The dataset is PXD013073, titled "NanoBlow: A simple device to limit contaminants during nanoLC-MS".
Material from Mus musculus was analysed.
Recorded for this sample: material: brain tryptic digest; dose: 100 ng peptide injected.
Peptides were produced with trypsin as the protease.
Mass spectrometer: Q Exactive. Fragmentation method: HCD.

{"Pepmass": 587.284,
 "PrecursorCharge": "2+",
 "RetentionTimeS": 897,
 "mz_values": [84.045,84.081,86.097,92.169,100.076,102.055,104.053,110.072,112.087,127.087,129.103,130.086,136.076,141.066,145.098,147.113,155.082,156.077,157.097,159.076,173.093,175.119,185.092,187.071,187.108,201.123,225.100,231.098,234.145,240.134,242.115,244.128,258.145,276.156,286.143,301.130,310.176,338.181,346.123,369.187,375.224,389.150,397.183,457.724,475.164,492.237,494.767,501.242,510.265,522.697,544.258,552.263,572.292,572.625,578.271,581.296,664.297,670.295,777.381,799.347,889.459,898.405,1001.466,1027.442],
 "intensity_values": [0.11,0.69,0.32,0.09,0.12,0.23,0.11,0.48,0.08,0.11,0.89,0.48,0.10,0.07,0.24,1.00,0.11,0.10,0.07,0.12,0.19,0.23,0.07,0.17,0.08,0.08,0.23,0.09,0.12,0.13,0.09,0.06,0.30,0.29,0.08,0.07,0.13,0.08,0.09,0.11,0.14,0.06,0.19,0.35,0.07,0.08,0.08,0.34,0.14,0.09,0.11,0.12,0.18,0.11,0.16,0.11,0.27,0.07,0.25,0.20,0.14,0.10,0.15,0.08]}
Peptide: ATSHIC[+57.0215]EVEK (confident)
Modifications: carbamidomethylation on C6
Measured neutral mass: 1172.553 Da
Order not fixed by the main ion series: A1-T2
Marked peaks: imm(E-18) at 84.045 | imm(K-17) at 84.081 | imm(L/I) at 86.097 | imm(E) at 102.055 | imm(H) at 110.072 | y(1)-18 at 129.103 | y(1)-17 at 130.086 | a(2) at 145.098 | y(1) at 147.113 | b(2)-18 at 155.082 | b(2) at 173.093 | internal SH at 225.100 | b(3)-18 at 242.115 | y(2)-18 at 258.145 | y(2) at 276.156 | internal SHI at 338.181 | a(4) at 369.187 | y(3) at 375.224 | internal C[+57.0215]EV at 389.150 | b(4) at 397.183 | y(7)^2 at 457.724 | y(8)-18^2 at 492.237 | y(8)^2 at 501.242 | b(5) at 510.265 | parent-18^2 at 578.271 | y(5) at 664.297 | b(6) at 670.295 | y(6) at 777.381 | b(7) at 799.347 | b(8) at 898.405 | y(8) at 1001.466 | b(9) at 1027.442